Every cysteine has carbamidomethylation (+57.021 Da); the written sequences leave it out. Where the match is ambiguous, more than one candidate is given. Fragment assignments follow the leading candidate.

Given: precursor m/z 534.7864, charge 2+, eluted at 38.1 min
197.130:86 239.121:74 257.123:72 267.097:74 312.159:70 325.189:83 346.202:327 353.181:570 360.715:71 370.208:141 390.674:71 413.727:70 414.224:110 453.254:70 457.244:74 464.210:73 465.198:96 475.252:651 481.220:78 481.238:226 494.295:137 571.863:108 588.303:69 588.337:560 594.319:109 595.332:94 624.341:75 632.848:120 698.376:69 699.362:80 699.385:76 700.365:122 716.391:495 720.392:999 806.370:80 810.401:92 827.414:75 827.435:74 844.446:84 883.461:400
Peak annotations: 346.202 y3, 475.252 y4, 588.337 y5, 716.391 y6, 844.446 y7, 353.181 b3, 481.238 b4, 594.319 b5, 457.244 y4-H2O, 698.376 y6-H2O, 699.362 y6-NH3, 827.435 y7-NH3, 413.727 y7-H2O 2+, 464.210 b4-NH3, 197.130 a2, 325.189 a3, 257.123 internal QQ, 370.208 internal LQQ
Leading candidate: [Gln->pyro-Glu]-QLQQLEAQK - secure, 99%
Mods: cyclisation to pyroglutamate on the N-terminus | Share of listed intensity explained: 55% | Bonds covered: 5 of 8 | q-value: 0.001 | Protein: Prefoldin subunit beta (NEF87_003398, A0ABY6HUB8) | Position in protein: 59-67 | Protein's organism: Candidatus Lokiarchaeum | Neutral mass: 1067.558 Da

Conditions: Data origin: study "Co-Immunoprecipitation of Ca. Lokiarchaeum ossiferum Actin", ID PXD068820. Derived from Candidatus Lokiarchaeum ossiferum. Proteins were cut into peptides with trypsin. Recorded on timsTOF HT.